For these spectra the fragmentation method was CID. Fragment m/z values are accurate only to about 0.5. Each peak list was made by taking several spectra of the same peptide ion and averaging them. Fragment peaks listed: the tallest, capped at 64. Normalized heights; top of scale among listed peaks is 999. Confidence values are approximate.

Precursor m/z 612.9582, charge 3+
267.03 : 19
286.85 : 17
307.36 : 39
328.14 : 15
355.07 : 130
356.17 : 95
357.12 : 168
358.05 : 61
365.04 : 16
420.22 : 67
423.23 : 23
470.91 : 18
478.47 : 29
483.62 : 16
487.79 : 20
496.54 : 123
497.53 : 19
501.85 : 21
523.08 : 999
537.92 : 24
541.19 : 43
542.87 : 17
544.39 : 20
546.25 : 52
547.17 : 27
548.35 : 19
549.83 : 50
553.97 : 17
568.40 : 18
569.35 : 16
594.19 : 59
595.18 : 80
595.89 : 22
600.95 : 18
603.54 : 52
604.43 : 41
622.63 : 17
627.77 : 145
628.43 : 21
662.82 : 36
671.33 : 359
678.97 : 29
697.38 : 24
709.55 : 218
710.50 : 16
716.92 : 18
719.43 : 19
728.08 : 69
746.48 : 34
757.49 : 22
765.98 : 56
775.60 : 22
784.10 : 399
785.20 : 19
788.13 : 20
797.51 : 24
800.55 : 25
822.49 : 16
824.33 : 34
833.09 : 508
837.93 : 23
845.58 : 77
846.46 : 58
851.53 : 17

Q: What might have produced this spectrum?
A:
* TAPIISYVS[+79.9663]QNYIC[+57.0215]K	confident, 98%

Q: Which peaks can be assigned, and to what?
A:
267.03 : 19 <?>
286.85 : 17 <?>
307.36 : 39 <y2>
328.14 : 15 <?>
355.07 : 130 <?>
356.17 : 95 <?>
357.12 : 168 <?>
358.05 : 61 <?>
365.04 : 16 <?>
420.22 : 67 <y3>
423.23 : 23 <?>
470.91 : 18 <?>
478.47 : 29 <b5-H2O>
483.62 : 16 <?>
487.79 : 20 <?>
496.54 : 123 <b5>
497.53 : 19 <b5 isotope>
501.85 : 21 <?>
523.08 : 999 <?>
537.92 : 24 <?>
541.19 : 43 <?>
542.87 : 17 <?>
544.39 : 20 <?>
546.25 : 52 <?>
547.17 : 27 <?>
548.35 : 19 <?>
549.83 : 50 <?>
553.97 : 17 <?>
568.40 : 18 <?>
569.35 : 16 <?>
594.19 : 59 <?>
595.18 : 80 <?>
595.89 : 22 <?>
600.95 : 18 <?>
603.54 : 52 <?>
604.43 : 41 <?>
622.63 : 17 <?>
627.77 : 145 <y9 2+ or b11 2+>
628.43 : 21 <?>
662.82 : 36 <?>
671.33 : 359 <y10 2+>
678.97 : 29 <y11-H3PO4 2+>
697.38 : 24 <y5>
709.55 : 218 <b12 2+>
710.50 : 16 <?>
716.92 : 18 <?>
719.43 : 19 <?>
728.08 : 69 <y11 2+>
746.48 : 34 <b7>
757.49 : 22 <?>
765.98 : 56 <?>
775.60 : 22 <?>
784.10 : 399 <y13-H3PO4 2+ or y12 2+>
785.20 : 19 <?>
788.13 : 20 <?>
797.51 : 24 <?>
800.55 : 25 <?>
822.49 : 16 <?>
824.33 : 34 <?>
833.09 : 508 <y13 2+>
837.93 : 23 <?>
845.58 : 77 <b8>
846.46 : 58 <?>
851.53 : 17 <?>

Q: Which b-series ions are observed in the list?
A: b5, b7, b8 and b12.

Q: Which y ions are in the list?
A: y2, y3, y5, y10, y11 and y13.